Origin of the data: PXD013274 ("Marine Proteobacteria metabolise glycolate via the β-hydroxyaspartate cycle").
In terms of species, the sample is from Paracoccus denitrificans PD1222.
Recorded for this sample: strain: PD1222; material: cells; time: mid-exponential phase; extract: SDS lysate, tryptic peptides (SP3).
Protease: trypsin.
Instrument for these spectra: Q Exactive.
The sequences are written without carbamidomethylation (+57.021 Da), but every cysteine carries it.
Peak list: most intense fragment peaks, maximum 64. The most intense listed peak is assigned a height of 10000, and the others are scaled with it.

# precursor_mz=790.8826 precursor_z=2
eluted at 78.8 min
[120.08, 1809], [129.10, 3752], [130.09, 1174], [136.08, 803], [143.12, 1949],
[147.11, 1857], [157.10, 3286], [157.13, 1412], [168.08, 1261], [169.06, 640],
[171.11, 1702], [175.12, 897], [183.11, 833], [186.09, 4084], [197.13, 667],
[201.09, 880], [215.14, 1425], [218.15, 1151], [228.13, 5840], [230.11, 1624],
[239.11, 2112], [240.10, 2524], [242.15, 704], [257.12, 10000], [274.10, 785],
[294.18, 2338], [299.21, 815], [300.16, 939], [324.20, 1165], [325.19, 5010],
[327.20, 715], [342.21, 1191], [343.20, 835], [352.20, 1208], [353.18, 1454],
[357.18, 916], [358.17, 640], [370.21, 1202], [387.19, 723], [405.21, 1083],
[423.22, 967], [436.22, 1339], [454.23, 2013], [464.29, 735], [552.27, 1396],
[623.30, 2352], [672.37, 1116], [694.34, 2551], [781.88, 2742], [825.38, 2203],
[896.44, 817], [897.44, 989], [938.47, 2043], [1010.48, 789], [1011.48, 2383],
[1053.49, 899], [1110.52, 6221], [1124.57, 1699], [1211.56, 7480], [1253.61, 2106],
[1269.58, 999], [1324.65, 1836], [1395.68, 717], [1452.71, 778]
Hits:
#1 QGAITGDLMAAEEFK (confidence 99%)
PTMs: none
Chemical formula: C68H109N17O24S
Calculated monoisotopic mass: 1579.7552 Da
Intensity explained: 65%
Cleavages seen: 14 of 14
Protein match: ATP synthase subunit b (atpF, A1B617)
Measured neutral mass: 1579.751 Da
Order taken from the database: none
Matched peaks: b3 at 257.12, y11 at 1211.56, y10 at 1110.52, b2 at 186.09, y1-H2O at 129.10, precursor-H2O^2+ at 781.88, y6 at 694.34, b3-NH3 at 240.10, y5 at 623.30, y2 at 294.18, y7 at 825.38, b3-H2O at 239.11, y8 at 938.47, b5-NH3 at 454.23, y1 at 147.11, y12 at 1324.65, Imm-F at 120.08, b4-NH3 at 353.18, int. IT at 215.14, y4 at 552.27, b2-H2O at 168.08, b4-H2O at 352.20, b4 at 370.21, a4 at 342.21, y1-NH3 at 130.09, y3-H2O at 405.21, b13-H2O at 1269.58, y3 at 423.22, y9 at 1053.49, int. AE at 201.09, int. GAIT at 343.20, int. TGD at 274.10, y14 at 1452.71, int. ITGD at 387.19, y13 at 1395.68, int. GAI at 242.15, int. IT-H2O at 197.13, b2-NH3 at 169.06